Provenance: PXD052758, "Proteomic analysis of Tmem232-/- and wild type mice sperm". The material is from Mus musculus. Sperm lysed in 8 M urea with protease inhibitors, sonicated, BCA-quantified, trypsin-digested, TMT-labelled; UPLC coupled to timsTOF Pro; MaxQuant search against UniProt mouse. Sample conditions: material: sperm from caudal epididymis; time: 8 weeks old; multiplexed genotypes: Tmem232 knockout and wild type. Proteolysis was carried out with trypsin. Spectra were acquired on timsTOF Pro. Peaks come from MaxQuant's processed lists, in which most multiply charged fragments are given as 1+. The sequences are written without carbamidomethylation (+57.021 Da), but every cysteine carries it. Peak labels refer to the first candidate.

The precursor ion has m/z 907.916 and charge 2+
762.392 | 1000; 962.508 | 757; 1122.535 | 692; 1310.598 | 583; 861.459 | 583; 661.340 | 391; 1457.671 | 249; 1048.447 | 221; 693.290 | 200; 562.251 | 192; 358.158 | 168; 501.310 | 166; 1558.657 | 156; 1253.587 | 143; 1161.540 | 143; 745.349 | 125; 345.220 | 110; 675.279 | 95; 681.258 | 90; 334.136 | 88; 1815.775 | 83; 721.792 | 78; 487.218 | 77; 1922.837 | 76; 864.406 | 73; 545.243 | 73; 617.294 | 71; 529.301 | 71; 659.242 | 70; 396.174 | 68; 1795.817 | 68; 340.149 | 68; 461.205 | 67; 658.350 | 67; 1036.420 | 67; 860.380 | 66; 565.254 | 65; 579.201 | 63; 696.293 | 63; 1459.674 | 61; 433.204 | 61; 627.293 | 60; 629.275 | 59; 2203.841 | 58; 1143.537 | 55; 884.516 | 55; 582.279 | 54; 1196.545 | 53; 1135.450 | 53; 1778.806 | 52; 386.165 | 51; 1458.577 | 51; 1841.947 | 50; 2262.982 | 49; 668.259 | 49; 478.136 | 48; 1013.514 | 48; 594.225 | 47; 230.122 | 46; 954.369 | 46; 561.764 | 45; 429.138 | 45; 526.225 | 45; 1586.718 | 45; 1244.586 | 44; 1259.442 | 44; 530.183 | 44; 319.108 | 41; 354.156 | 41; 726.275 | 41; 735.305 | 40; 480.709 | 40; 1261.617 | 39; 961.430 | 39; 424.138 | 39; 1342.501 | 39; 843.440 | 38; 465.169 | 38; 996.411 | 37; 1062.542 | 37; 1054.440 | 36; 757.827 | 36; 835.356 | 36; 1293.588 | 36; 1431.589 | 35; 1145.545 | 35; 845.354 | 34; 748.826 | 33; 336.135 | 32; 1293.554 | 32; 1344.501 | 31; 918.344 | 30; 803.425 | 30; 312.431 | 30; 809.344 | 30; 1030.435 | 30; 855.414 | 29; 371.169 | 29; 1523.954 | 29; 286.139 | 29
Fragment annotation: 319.108 internal TCG | 336.135 internal FGM | 340.149 b3-H2O | 345.220 y3 | 358.158 b3 | 433.204 internal VEFG | 487.218 b4-H2O | 501.310 y5 | 562.251 b5 | 627.293 y11 2+ | 661.340 y6 | 675.279 b6-H2O | 693.290 b6 | 762.392 y7 | 843.440 y8-H2O | 861.459 y8 | 954.369 b8 | 962.508 y9 | 1122.535 y10 | 1253.587 y11 | 1310.598 y12 | 1457.671 y13 | 1586.718 y14
Likeliest peptide: EVEFGMCTVTCGVGIR
Chance of being right: 0.99
Modified residues: only the fixed ones; Chemical formula: C75H123N21O25S3; Calculated monoisotopic mass: 1813.8161 Da; Backbone bonds with an ion: 11 of 15; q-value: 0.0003; From protein: Sperm acrosome membrane-associated protein 1 (Spaca1, Q9DA48); Protein positions: 88-103; Precursor neutral mass: 1813.817 Da